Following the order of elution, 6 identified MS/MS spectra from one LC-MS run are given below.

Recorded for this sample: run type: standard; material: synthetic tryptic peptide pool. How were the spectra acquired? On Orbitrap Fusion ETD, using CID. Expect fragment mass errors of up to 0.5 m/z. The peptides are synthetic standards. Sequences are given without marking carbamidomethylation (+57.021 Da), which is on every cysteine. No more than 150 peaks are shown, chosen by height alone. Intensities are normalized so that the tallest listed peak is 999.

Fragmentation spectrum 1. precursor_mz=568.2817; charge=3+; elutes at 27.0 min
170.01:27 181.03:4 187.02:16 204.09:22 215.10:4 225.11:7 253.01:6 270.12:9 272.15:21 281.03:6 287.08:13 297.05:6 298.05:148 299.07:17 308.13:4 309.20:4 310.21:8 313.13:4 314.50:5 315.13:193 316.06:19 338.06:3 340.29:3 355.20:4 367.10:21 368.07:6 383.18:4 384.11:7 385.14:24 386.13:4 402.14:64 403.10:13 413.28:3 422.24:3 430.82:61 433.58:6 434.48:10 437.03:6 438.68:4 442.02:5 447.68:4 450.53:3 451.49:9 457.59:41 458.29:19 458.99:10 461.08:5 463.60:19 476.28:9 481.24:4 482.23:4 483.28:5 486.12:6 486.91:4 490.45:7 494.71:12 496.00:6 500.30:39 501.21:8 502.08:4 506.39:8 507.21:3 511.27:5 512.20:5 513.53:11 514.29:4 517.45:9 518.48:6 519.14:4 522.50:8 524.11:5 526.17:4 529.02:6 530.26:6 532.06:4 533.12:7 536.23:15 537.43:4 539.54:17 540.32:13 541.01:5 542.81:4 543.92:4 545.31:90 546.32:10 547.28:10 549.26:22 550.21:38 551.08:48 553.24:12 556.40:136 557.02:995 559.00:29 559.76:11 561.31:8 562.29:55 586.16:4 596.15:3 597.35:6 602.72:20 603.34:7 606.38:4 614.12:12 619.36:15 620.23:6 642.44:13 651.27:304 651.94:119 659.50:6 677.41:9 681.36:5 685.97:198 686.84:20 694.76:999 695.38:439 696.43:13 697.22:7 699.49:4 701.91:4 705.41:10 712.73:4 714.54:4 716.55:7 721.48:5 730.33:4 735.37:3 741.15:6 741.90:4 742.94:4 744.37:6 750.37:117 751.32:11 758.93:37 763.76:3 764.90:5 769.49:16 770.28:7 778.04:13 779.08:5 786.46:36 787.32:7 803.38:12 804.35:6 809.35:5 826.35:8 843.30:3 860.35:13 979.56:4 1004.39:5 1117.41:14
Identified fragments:
mz,ion
272.15,y2
298.05,b2-NH3
315.13,b2
367.10,y3-H2O
368.07,y3-H2O M+1
430.82,y8++
545.31,y10++
562.29,parent-H2O+++
651.27,y12++
685.97,y13-H2O++
694.76,y13++
750.37,y14-NH3++ or y14-H2O++
758.93,y14++
786.46,y7-NH3
787.32,y7-NH3 M+1
Proposed peptide: WQSPDTQGPSPHLPR
How sure: 99%
Other candidates: none in contention
Modifications: none
Neutral mass: 1701.823 Da
Stretches of unproven order: P4-D5, T6-Q7, G8-L13, P14-R15

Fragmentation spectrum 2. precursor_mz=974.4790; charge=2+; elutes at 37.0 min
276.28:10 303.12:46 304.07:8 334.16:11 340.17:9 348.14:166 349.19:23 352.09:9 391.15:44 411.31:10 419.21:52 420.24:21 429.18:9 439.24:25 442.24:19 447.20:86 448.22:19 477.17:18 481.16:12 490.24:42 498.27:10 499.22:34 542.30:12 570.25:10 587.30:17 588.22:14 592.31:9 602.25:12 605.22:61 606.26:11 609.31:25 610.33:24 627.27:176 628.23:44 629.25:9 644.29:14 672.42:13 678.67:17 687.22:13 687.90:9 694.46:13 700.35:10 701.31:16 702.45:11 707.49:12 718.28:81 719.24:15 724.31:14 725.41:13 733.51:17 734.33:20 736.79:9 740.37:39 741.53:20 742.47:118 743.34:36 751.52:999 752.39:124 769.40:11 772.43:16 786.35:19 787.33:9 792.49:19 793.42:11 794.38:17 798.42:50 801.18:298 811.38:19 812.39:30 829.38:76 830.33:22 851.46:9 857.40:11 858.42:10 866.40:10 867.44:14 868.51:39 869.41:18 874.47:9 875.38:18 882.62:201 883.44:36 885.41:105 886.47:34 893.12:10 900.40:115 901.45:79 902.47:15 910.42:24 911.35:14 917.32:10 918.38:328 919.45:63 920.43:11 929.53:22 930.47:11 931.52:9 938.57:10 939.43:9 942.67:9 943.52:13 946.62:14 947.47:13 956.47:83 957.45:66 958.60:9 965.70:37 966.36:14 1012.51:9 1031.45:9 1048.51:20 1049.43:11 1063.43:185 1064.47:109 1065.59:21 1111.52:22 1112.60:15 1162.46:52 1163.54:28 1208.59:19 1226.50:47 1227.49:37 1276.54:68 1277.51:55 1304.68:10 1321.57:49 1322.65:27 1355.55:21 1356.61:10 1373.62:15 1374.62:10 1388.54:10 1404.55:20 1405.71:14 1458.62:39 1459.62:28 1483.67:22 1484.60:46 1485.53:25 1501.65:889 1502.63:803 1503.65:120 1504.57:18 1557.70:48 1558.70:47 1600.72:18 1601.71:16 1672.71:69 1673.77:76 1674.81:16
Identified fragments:
mz,ion
348.14,b3
391.15,y3
419.21,a4
447.20,b4
448.22,b4 M+1
490.24,y4
609.31,y5-H2O
627.27,y5
628.23,y5 M+1
740.37,y6
741.53,y6 M+1
742.47,y12-H2O++
751.52,y12++
801.18,y13++
868.51,b8-NH3
869.41,b8-NH3 M+1
882.62,y14++
885.41,b8
886.47,b8 M+1
900.40,y7
901.45,y7 M+1
1063.43,y8
1064.47,y8 M+1
1162.46,y9
1163.54,y9 M+1
1276.54,y10
1277.51,y10 M+1
1321.57,b11
1322.65,b11 M+1
1458.62,b12
1459.62,b12 M+1
1483.67,y12-H2O
1484.60,y12-NH3
1485.53,y12-NH3 M+1
1501.65,y12
1502.63,y12 M+1
1557.70,b13
1558.70,b13 M+1
1672.71,b14
1673.77,b14 M+1
Proposed peptide: AIYVPQNVYCIHVDEK
How sure: 90%
Other candidates: none in contention
Modifications: only the fixed ones
Neutral mass: 1946.943 Da
Stretches of unproven order: A1-I2, P5-Q6, E15-K16

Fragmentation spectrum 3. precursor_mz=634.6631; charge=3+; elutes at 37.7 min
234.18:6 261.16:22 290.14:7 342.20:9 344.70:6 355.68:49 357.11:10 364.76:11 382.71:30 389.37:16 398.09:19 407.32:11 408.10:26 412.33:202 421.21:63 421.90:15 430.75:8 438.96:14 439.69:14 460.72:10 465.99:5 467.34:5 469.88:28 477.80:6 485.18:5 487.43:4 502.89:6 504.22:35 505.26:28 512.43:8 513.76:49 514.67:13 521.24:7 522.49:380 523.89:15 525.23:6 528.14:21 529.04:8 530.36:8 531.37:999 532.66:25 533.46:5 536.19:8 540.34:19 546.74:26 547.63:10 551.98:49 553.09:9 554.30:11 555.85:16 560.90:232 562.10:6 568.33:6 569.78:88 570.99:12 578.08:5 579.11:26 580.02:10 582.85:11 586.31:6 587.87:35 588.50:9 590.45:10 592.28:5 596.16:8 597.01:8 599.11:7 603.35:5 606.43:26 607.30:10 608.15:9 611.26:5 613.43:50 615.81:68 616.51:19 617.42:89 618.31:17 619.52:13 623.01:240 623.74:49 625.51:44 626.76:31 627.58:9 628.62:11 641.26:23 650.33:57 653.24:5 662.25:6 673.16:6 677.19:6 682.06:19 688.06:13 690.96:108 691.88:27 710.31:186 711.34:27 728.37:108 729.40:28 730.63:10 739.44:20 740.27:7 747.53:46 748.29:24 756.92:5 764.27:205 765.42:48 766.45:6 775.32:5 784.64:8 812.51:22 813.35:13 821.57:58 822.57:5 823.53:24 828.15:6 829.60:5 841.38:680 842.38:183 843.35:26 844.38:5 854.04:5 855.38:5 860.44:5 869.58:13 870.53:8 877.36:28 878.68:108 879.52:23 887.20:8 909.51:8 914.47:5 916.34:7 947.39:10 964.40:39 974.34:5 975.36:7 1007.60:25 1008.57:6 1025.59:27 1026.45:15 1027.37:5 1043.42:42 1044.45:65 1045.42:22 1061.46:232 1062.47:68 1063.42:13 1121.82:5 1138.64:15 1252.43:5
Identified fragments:
mz,ion
261.16,y2
382.71,y6++
408.10,y3
412.33,b7-H2O++
421.21,b7++
469.88,b8++
522.49,y4 or y9-H2O++
528.14,b4
529.04,b4 M+1
531.37,y9++
560.90,b10-H2O++
569.78,b10++
587.87,y10++
626.76,b11++
641.26,b5
650.33,y5
690.96,b12++
710.31,b6-H2O
728.37,b6
729.40,b6 M+1
764.27,y6
765.42,y6 M+1
821.57,b14++
823.53,b7-H2O
841.38,b7
842.38,b7 M+1
877.36,y7
878.68,b15++
964.40,y8
1025.59,b9
1026.45,b9 M+1
1061.46,y9
1062.47,y9 M+1
Proposed peptide: RELELSLPSLNQNM[Oxidation]NK
How sure: 99%
Other candidates: none in contention
Modifications: oxidation on M14
Neutral mass: 1900.967 Da
Stretches of unproven order: R1-E4

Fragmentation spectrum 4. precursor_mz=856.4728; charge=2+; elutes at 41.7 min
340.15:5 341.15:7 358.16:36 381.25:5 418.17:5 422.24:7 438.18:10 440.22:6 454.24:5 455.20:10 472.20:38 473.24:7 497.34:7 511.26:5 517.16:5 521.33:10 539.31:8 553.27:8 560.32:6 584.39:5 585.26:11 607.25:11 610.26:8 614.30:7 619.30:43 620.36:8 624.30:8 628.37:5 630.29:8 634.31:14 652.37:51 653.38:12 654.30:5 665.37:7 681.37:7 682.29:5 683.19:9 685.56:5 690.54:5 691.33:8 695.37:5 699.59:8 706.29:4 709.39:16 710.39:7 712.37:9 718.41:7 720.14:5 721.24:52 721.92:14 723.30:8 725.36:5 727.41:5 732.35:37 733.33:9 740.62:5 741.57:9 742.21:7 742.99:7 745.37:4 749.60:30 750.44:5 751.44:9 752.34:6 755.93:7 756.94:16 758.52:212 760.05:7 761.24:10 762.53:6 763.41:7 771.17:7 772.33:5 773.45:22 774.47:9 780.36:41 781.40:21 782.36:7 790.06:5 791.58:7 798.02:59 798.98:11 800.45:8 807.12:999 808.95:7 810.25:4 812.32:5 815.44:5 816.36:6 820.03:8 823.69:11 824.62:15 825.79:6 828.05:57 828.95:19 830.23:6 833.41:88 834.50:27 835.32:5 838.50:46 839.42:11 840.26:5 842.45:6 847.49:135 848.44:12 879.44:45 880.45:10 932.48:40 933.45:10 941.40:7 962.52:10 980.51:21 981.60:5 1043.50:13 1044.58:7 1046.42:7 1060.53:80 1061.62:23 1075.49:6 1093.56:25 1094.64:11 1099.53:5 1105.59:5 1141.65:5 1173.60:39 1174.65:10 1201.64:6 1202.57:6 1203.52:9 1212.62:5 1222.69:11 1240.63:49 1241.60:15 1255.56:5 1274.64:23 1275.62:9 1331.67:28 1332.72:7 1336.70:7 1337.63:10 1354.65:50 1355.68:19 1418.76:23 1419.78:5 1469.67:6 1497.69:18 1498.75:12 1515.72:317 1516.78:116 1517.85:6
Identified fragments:
mz,ion
358.16,y3
472.20,y4
473.24,y4 M+1
619.30,y5
620.36,y5 M+1
652.37,b7
653.38,b7 M+1
732.35,y6
733.33,y6 M+1
758.52,y14++
780.36,b8
781.40,b8 M+1
798.02,y15-H2O++
807.12,y15++
833.41,y7
834.50,y7 M+1
847.49,parent-H2O++
879.44,b9
880.45,b9 M+1
932.48,y8
933.45,y8 M+1
980.51,b10
981.60,b10 M+1
1060.53,y9
1061.62,y9 M+1
1093.56,b11
1094.64,b11 M+1
1173.60,y10
1174.65,y10 M+1
1240.63,b12
1241.60,b12 M+1
1274.64,y11
1275.62,y11 M+1
1331.67,y12
1332.72,y12 M+1
1354.65,b13
1355.68,b13 M+1
1418.76,y13
1419.78,y13 M+1
1515.72,y14
1516.78,y14 M+1
Proposed peptide: VPPSGTIQVTLFNPNK
How sure: 99%
Other candidates: none in contention
Modifications: none
Neutral mass: 1710.931 Da
Stretches of unproven order: P14-K16

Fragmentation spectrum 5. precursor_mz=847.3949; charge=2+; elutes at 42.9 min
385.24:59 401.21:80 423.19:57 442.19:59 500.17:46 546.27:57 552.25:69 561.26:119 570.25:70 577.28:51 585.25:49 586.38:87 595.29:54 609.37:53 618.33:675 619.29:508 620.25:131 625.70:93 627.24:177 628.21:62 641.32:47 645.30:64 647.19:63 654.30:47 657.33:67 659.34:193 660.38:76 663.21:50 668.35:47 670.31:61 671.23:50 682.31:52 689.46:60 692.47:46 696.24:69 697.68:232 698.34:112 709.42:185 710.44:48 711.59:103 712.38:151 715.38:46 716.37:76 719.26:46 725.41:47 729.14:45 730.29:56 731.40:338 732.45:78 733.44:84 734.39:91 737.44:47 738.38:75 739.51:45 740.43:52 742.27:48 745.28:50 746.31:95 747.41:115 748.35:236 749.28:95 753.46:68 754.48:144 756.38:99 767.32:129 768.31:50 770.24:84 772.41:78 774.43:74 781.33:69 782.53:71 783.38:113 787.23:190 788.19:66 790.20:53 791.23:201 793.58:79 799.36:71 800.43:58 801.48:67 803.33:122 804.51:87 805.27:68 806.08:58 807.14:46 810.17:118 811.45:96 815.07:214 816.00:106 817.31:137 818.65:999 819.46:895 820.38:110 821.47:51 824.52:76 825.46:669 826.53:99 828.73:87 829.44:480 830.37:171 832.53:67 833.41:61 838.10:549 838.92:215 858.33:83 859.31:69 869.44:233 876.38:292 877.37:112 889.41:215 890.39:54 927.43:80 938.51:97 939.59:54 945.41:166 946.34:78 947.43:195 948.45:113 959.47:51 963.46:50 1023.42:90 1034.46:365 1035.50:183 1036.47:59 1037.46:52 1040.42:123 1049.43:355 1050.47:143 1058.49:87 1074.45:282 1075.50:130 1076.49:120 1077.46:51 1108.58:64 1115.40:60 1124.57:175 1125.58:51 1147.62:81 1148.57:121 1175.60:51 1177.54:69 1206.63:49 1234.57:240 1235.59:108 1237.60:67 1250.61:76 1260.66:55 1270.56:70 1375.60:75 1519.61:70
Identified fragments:
mz,ion
401.21,y3
442.19,b4-H2O
561.26,y4
618.33,y5
627.24,b6-H2O
645.30,b6
731.40,y6
732.45,y6 M+1
754.48,y13++
787.23,b7-H2O
818.65,y7
838.10,parent-H2O++
858.33,b8-H2O
876.38,b8
877.37,b8 M+1
889.41,y8
890.39,y8 M+1
945.41,b9-H2O
963.46,b9
1049.43,y9
1050.47,y9 M+1
1058.49,b10-H2O
1115.40,b11-H2O
1177.54,y10
1234.57,y11
1235.59,y11 M+1
1519.61,b14
Proposed peptide: EGLCGQCASLGCLLR
How sure: 99%
Other candidates: none in contention
Modifications: only the fixed ones
Neutral mass: 1692.775 Da
Stretches of unproven order: E1-G2, L3-C4

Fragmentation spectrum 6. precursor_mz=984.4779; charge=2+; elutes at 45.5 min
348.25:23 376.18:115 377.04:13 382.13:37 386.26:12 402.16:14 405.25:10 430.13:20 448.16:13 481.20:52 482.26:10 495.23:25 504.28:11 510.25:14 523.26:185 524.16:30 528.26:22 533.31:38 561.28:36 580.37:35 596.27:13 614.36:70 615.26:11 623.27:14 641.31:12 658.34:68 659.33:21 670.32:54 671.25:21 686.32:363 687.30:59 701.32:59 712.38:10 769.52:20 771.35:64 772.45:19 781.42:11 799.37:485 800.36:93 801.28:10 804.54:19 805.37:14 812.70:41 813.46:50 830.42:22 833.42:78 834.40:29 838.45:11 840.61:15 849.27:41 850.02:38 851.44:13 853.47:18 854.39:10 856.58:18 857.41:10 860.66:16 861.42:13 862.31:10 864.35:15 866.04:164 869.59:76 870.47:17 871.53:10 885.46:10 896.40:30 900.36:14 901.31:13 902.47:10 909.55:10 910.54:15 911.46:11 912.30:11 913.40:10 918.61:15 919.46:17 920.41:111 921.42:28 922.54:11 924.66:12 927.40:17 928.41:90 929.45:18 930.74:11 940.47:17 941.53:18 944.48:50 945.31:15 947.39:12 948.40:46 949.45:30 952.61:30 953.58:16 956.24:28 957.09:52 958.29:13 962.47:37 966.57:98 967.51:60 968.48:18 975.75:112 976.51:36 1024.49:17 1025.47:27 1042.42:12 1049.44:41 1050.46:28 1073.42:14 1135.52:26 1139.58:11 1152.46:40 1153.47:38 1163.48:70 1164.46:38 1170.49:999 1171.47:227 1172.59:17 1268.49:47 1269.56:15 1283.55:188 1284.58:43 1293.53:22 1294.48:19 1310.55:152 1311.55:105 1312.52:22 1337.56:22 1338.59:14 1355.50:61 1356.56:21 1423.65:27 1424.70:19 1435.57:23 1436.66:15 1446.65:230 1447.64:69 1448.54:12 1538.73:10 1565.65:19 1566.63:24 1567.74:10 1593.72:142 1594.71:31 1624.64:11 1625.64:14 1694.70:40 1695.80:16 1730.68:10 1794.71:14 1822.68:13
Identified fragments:
mz,ion
528.26,b5-NH3
533.31,y4
658.34,b6
659.33,b6 M+1
670.32,y5
671.25,y5 M+1
769.52,y12++
833.42,y6
834.40,y6 M+1
869.59,y14++
948.40,y7
949.45,y7 M+1
975.75,parent-H2O++
1049.44,y8
1050.46,y8 M+1
1135.52,b10
1163.48,y9
1164.46,y9 M+1
1293.53,y10-NH3
1294.48,y10-NH3 M+1
1310.55,y10
1311.55,y10 M+1
1423.65,y11
1424.70,y11 M+1
1435.57,b12
1436.66,b12 M+1
1566.63,b13
1567.74,b13 M+1
Proposed peptide: MVISNIFNTDYHMNLR
How sure: 90%
Other candidates: none in contention
Modifications: none
Neutral mass: 1966.941 Da
Stretches of unproven order: M1-V2, I3-S4, N14-R16